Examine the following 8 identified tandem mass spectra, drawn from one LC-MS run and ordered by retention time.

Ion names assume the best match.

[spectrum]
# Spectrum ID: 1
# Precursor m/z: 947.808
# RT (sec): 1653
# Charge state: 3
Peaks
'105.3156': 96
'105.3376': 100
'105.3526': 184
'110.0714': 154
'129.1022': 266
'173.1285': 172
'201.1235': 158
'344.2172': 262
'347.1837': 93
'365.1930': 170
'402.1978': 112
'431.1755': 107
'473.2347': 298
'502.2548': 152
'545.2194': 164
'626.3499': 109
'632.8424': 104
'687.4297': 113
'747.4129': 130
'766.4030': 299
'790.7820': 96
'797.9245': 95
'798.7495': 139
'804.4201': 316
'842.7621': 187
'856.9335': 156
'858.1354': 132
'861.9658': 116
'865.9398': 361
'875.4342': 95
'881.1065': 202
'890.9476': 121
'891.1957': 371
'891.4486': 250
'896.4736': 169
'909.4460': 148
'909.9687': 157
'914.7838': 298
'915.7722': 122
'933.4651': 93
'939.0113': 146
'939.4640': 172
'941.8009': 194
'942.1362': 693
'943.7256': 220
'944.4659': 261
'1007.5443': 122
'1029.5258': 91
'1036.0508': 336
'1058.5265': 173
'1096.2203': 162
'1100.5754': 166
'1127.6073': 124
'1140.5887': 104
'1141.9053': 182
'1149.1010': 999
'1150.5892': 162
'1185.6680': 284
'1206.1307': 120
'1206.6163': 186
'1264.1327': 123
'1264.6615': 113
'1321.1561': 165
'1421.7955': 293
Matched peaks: 687.4297 y6; 344.2172 y6++; 626.3499 y11++; 747.4129 y13++; 797.9245 y14++; 861.9658 y15++; 1007.5443 y17++; 1036.0508 y18++; 1100.5754 y19++; 1149.1010 y20++; 1206.1307 y21++; 842.7621 y22+++; 1321.1561 y23++; 881.1065 y23+++; 914.7838 y24+++; 201.1235 b2; 431.1755 b4; 545.2194 b5; 1140.5887 y20-NH3++; 173.1285 a2; 941.8009 precursor-H2O+++; 942.1362 precursor-NH3+++
Possible identities:
* VTDDNPEGKYQTLEKYGTDLTARAR, good
Formula: C121H193N35O44 | Monoisotopic mass: 2840.3941 Da | Observed mass: 2840.402 Da | Residues the ladder does not order: K9-Y10, L13-E14, K15-D19, L20-R25

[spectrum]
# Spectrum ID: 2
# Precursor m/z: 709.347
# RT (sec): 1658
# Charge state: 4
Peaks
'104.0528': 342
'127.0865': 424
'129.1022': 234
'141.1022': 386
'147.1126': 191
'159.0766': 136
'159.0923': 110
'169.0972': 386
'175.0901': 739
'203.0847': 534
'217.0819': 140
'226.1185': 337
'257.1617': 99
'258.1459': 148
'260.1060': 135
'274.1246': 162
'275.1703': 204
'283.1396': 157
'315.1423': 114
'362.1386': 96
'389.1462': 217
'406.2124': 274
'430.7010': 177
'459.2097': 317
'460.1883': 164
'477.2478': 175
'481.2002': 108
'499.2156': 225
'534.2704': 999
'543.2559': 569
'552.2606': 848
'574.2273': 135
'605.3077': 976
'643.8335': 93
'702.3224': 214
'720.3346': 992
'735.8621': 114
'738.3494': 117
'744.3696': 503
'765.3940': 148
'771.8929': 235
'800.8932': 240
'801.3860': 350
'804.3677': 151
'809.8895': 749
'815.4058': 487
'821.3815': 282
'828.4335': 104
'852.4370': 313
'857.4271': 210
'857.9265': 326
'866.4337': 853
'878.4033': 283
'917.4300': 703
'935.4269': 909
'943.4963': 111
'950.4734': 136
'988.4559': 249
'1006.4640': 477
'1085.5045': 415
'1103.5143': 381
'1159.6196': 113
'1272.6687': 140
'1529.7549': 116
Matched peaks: 147.1126 y1; 275.1703 y2; 406.2124 y3; 477.2478 y4; 534.2704 y5; 605.3077 y6; 720.3346 y7; 821.3815 y8; 878.4033 y9; 935.4269 y10; 1006.4640 y11; 1103.5143 y12; 552.2606 y12++; 203.0847 b2; 274.1246 b3; 389.1462 b4; 460.1883 b5; 574.2273 b6; 702.3224 b7; 815.4058 b8; 943.4963 b9; 744.3696 b13++; 809.8895 b14++; 866.4337 b15++; 950.4734 b17++; 129.1022 y1-H2O; 257.1617 y2-H2O; 258.1459 y2-NH3; 430.7010 y9-H2O++; 459.2097 y10-H2O++; 988.4559 y11-H2O; 1085.5045 y12-H2O; 543.2559 y12-H2O++; 735.8621 b13-NH3++; 800.8932 b14-H2O++; 857.4271 b15-H2O++; 857.9265 b15-NH3++; 175.0901 a2; 141.1022 internal PA-CO; 159.0766 internal GT; 169.0972 internal PA; 217.0819 internal TD; 226.1185 internal PAG; 260.1060 internal MQ; 283.1396 internal PAGG; 315.1423 internal WQ; 362.1386 internal TEM; 499.2156 internal PAGGTD; 104.0528 Imm-M; 159.0923 Imm-W
Possible identities:
* AMADANKIKWQTEMLPAGGTDAGAMQK, firm
Formula: C120H196N34O39S3 | Monoisotopic mass: 2833.3561 Da | Observed mass: 2833.359 Da | Residues the ladder does not order: A1-M2, W10-E13

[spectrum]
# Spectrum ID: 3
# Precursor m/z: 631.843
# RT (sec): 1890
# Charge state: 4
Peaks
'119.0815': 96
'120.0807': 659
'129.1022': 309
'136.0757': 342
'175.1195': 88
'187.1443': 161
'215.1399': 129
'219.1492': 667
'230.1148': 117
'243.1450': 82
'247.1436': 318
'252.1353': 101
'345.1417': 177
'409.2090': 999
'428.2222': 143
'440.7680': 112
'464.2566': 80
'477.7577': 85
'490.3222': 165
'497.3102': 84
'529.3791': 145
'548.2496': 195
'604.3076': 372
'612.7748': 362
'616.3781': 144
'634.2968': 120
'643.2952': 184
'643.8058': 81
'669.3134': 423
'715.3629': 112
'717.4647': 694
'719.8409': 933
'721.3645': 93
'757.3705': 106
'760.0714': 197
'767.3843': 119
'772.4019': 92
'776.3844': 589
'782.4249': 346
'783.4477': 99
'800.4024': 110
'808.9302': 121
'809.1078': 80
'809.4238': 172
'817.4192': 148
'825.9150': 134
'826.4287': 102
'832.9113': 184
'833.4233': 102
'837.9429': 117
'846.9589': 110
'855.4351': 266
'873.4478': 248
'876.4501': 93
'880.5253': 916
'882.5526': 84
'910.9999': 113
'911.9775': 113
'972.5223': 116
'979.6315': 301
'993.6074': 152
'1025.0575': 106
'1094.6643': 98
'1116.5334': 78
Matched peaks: 529.3791 y4; 717.4647 y6; 880.5253 y7; 440.7680 y7++; 993.6074 y8; 497.3102 y8++; 1094.6643 y9; 782.4249 y13++; 846.9589 y14++; 910.9999 y15++; 1025.0575 y17++; 760.0714 y19+++; 809.1078 y20+++; 247.1436 b2; 129.1022 y1-H2O; 837.9429 y14-H2O++; 757.3705 b13-H2O++; 219.1492 a2; 345.1417 internal TQD; 120.0807 Imm-F; 136.0757 Imm-Y
Possible identities:
* VFTQDIKEPEENTLYSTLLRK, good
Formula: C113H182N28O37 | Monoisotopic mass: 2523.3221 Da | Observed mass: 2523.343 Da | Residues the ladder does not order: T3-Q4, D5-I6, P9-N12, S16-T17, L18-K21

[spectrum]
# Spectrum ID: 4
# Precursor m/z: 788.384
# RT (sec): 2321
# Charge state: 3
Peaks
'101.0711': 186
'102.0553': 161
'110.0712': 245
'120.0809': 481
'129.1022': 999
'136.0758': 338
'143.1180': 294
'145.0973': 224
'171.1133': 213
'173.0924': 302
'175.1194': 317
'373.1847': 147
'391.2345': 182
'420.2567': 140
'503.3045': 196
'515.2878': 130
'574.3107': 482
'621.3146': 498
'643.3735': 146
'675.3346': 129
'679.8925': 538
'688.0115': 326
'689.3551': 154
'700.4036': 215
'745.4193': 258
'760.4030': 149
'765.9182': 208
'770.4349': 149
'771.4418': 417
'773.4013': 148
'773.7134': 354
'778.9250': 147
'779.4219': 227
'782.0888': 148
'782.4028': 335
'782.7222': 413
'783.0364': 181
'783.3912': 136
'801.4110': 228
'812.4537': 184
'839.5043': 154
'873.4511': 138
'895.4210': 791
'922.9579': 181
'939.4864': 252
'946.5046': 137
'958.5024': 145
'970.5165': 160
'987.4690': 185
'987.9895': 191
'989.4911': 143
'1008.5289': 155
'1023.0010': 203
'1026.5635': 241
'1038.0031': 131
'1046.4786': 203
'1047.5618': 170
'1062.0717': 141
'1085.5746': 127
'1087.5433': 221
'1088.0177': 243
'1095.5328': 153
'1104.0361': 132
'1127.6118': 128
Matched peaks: 175.1194 y1; 574.3107 y5; 1046.4786 y9; 688.0115 y17+++; 173.0924 b2; 895.4210 b15++; 1038.0031 b17++; 801.4110 y13-NH3++; 922.9579 y15-NH3++; 987.4690 y16-NH3++; 1023.0010 y17-NH3++; 145.0973 a2; 102.0553 Imm-E; 120.0809 Imm-F
Possible identities:
* TAEAEGWLRRFPMEDWVGGR, good
Formula: C105H155N31O30S | Monoisotopic mass: 2362.1277 Da | Observed mass: 2362.130 Da | Residues the ladder does not order: T1-A2, A4-F11, P12-D15, W16-V17

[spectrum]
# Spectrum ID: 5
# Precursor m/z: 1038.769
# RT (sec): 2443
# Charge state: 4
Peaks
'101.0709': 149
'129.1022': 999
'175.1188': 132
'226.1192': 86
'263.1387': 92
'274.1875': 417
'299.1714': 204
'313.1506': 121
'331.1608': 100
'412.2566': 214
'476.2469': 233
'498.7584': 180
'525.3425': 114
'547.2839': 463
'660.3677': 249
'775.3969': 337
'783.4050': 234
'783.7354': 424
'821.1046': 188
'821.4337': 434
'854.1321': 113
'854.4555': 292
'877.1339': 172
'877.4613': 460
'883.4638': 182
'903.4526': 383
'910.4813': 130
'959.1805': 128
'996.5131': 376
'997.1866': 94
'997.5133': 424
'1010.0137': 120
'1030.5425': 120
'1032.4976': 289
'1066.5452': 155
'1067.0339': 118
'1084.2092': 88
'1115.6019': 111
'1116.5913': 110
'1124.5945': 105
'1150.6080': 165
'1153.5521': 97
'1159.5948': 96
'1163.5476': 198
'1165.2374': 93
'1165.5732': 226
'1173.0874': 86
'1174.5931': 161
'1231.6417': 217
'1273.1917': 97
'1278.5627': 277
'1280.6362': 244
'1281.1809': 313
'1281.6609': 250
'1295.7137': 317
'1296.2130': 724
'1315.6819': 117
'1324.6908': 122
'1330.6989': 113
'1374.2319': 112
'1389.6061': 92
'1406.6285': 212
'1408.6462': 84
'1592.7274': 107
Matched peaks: 175.1188 y1; 274.1875 y2; 476.2469 y4; 547.2839 y5; 660.3677 y6; 775.3969 y7; 903.4526 y8; 1032.4976 y9; 1163.5476 y10; 1278.5627 y11; 1406.6285 y12; 1592.7274 y14; 331.1608 b3; 1174.5931 b21++; 783.4050 b21+++; 821.1046 b22+++; 854.1321 b23+++; 997.1866 b27+++; 1389.6061 y12-NH3; 313.1506 b3-H2O; 1315.6819 b24-NH3++; 101.0709 Imm-Q; 783.7354 b21+++ M+1; 821.4337 b22+++ M+1
Possible identities:
* SDKPGSIITEDLKLHDHLGYQLVSVQDMEQDIASDVR, good
Formula: C178H287N49O63S | Monoisotopic mass: 4151.0481 Da | Observed mass: 4151.047 Da | Residues the ladder does not order: S1-K3, P4-Q21, S24-V25, S34-D35

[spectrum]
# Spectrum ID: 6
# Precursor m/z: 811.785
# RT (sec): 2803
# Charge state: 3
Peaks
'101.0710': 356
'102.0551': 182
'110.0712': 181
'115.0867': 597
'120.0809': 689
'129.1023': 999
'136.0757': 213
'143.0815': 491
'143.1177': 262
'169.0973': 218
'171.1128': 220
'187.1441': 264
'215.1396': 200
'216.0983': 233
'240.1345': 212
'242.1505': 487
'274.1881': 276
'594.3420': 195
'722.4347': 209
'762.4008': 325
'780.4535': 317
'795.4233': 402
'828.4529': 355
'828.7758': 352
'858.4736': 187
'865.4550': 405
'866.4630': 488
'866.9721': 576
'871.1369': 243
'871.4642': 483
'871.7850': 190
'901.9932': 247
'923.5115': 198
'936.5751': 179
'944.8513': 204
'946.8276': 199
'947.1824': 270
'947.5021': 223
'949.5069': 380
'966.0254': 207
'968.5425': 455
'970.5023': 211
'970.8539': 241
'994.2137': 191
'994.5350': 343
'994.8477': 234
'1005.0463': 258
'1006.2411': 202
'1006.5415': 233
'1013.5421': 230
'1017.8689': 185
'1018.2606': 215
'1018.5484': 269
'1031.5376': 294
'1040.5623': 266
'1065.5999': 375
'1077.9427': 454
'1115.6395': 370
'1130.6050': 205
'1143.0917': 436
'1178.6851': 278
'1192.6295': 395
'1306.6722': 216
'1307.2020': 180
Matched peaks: 274.1881 y2; 1031.5376 y9; 1130.6050 y10; 866.4630 y16++; 171.1128 b2; 242.1505 b3; 901.9932 b18++; 143.1177 a2; 102.0551 Imm-E; 136.0757 Imm-Y; 866.9721 y16++ M+1
Possible identities:
* GIALAYLPAAYAKVGTELEIDVR, good
Formula: C112H181N27O33 | Monoisotopic mass: 2432.3315 Da | Observed mass: 2432.333 Da | Residues the ladder does not order: G1-I2, L4-L7, P8-K13, G15-L18, E19-D21, V22-R23

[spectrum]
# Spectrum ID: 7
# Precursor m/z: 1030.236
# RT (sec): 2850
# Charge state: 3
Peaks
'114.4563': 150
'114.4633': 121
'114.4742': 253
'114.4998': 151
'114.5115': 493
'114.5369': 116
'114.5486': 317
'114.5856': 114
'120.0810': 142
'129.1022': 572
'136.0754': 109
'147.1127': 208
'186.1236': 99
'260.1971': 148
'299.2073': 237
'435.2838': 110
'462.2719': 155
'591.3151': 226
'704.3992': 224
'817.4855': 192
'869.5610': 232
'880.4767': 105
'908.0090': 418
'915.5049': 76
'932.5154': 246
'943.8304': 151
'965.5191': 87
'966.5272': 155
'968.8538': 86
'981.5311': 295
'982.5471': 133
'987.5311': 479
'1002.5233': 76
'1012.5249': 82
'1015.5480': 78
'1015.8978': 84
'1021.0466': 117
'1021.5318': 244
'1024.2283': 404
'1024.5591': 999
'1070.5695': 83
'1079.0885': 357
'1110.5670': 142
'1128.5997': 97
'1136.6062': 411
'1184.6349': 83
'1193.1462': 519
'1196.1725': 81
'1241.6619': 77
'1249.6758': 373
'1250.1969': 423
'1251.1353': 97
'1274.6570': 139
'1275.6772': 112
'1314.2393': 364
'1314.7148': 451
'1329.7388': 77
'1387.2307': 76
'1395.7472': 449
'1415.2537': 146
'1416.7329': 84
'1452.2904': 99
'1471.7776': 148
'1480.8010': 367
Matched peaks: 147.1127 y1; 260.1971 y2; 869.5610 y8; 435.2838 y8++; 1329.7388 y12; 908.0090 y16++; 965.5191 y17++; 1079.0885 y19++; 1136.6062 y20++; 1193.1462 y21++; 1249.6758 y22++; 1395.7472 y24++; 1452.2904 y25++; 1480.8010 y26++; 987.5311 y26+++; 186.1236 b2; 299.2073 b3; 462.2719 b4; 591.3151 b5; 704.3992 b6; 817.4855 b7; 932.5154 b8; 1274.6570 b11; 880.4767 b15++; 1002.5233 b17++; 1110.5670 b19++; 1415.2537 b25++; 1471.7776 b26++; 129.1022 y1-H2O; 1070.5695 y19-NH3++; 1184.6349 y21-NH3++; 1387.2307 y24-NH3++; 1024.2283 precursor-H2O+++; 1024.5591 precursor-NH3+++; 136.0754 Imm-Y
Possible identities:
* KGIYELLDINDTLRDMITDRAPSVVLK, firm
Formula: C136H230N36O43S | Monoisotopic mass: 3087.6638 Da | Observed mass: 3087.686 Da | Residues the ladder does not order: I9-N10, T12-D15, M16-I17, T18-D19, R20-V25

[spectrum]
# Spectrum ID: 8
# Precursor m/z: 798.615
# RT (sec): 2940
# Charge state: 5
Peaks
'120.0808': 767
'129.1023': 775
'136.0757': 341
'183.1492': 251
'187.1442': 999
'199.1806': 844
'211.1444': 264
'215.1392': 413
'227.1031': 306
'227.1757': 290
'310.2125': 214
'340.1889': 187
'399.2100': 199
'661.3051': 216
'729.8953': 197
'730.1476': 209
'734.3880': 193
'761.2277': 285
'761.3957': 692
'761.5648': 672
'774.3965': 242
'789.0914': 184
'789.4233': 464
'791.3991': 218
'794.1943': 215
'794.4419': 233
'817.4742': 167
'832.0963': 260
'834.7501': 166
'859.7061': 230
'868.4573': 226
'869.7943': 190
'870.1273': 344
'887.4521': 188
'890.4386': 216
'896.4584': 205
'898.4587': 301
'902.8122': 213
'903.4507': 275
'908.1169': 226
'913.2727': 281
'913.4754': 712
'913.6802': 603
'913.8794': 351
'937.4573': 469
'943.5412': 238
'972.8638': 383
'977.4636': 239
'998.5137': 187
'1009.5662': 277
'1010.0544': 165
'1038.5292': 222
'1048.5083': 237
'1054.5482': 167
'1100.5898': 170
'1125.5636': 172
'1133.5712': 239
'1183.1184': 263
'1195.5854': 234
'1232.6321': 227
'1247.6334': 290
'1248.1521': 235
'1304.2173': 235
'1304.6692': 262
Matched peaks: 399.2100 y3; 661.3051 y5; 774.3965 y6; 937.4573 y7; 1133.5712 y9; 1247.6334 y10; 1054.5482 y17++; 1183.1184 y20++; 789.0914 y20+++; 832.0963 y21+++; 869.7943 y22+++; 902.8122 y23+++; 972.8638 y25+++; 215.1392 b2; 187.1442 a2; 310.2125 internal PLV; 120.0808 Imm-F; 136.0757 Imm-Y; 789.4233 y20+++ M+1; 870.1273 y22+++ M+1
Possible identities:
* TISSSYGEFTPLVLEGTVLFQTKDKNPVYIFDHSR, good
Formula: C183H278N44O56 | Monoisotopic mass: 3988.0258 Da | Observed mass: 3988.039 Da | Residues the ladder does not order: T1-I2, S3-T10, P11-L12, G16-V18, L19-K25, P27-V28, F31-D32, H33-R35

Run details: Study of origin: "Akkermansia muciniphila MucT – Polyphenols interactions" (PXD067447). Derived from Akkermansia muciniphila ATCC BAA-835. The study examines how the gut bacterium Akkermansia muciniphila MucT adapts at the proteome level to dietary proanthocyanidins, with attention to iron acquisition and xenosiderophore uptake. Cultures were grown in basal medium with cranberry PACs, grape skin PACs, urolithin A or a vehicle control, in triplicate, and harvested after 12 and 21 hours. Conditions of this sample: strain: MucT (ATCC BAA-835); material: cells; medium: basal medium; treatment: vehicle control; time: 21 h. Enzyme: trypsin. The instrument was Orbitrap Exploris 480, and the fragmentation method was HCD.